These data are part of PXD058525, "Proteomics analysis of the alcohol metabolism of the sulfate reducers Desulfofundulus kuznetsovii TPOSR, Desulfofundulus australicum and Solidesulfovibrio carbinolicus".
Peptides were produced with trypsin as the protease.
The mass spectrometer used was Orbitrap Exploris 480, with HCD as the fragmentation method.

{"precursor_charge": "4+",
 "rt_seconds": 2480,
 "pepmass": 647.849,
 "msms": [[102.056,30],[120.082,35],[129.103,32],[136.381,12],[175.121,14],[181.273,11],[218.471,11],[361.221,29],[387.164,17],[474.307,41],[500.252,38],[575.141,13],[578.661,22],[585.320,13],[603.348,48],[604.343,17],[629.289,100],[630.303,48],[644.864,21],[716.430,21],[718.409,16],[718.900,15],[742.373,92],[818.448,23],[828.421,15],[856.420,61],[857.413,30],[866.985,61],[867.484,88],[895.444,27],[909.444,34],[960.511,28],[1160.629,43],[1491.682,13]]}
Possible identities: {"RDDIELNPSLFKSIDELELSVR": "99%"}
Chemical formula: C113H186N30O39 | Intensity explained: 73% | Bond coverage: 15 of 21 | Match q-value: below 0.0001 | Protein match: DNA-directed RNA polymerase subunit alpha (rpoA, A0A4P6HMG9) | Location: 254-275 | Neutral mass: 2587.367 Da | Residues the ladder does not order: R1-D3, S9-L10, S13-I14, D15-E16, S20-V21
Ions assigned: 175.121 = y1+; 361.221 = y3+; 474.307 = y4+; 603.348 = y5+; 716.430 = y6+; 960.511 = y8+; 1160.629 = y10+; 644.864 = y11++; 718.409 = y12++; 818.448 = y14++; 866.985 = y15++; 387.164 = b3+; 500.252 = b4+; 629.289 = b5+; 742.373 = b6+; 856.420 = b7+; 828.421 = a7+; 102.056 = E immonium; 120.082 = F immonium; 867.484 = y15++ M+1